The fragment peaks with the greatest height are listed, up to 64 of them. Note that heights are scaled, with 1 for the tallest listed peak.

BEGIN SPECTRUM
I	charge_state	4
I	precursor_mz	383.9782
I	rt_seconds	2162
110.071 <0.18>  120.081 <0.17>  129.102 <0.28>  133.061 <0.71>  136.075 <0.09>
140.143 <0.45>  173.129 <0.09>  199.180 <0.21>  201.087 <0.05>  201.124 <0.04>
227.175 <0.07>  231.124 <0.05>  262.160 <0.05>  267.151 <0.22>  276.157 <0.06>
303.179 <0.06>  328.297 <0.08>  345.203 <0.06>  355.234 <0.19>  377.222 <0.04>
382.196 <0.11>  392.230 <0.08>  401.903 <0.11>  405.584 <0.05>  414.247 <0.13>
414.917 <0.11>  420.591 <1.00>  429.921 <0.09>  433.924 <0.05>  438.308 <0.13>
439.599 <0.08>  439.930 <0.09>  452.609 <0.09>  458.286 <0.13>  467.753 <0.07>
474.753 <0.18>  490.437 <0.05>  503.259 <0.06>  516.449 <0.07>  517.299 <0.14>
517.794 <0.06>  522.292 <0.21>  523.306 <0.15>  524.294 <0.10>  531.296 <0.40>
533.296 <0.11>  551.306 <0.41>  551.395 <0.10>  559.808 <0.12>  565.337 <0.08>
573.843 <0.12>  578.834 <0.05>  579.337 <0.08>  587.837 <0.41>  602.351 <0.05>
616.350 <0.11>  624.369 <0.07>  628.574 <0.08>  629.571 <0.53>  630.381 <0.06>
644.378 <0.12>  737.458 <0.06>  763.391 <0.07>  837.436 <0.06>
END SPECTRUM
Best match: REKHPDGKILIIGG 99%
Chemical formula: C68H117N21O19
Theoretical neutral mass: 1531.8835 Da
Mass error: +0.2 ppm
Backbone bonds with an ion: 9 of 13
Source protein: ATP-citrate synthase (ACLY, P53396)
Location: 329-342
Species: Homo sapiens
Observed mass: 1531.884 Da
Stretches of unproven order: R1-E2, P5-D6, G7-K8
Annotated peaks: 133.061 [y2], 551.306 [b4], 587.837 [b10^2+], 531.296 [b9^2+], 267.151 [b4-H2O^2+], 522.292 [b9-H2O^2+], 110.071 [imm(H)], 474.753 [b8^2+], 523.306 [a4], 414.247 [b3], 644.378 [b11^2+], 533.296 [b4-H2O], 382.196 [b6^2+], 429.921 [b11^3+], 392.230 [b10^3+], 624.369 [y12^2+], 763.391 [b6], 276.157 [b4^2+], 578.834 [b10-H2O^2+]

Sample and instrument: The study's record names Escherichia coli and Homo sapiens. Sample conditions: strain: A549; material: cells. Digestion enzyme: none used. Tandem mass spectra were obtained on Orbitrap Exploris 480 by means of HCD fragmentation.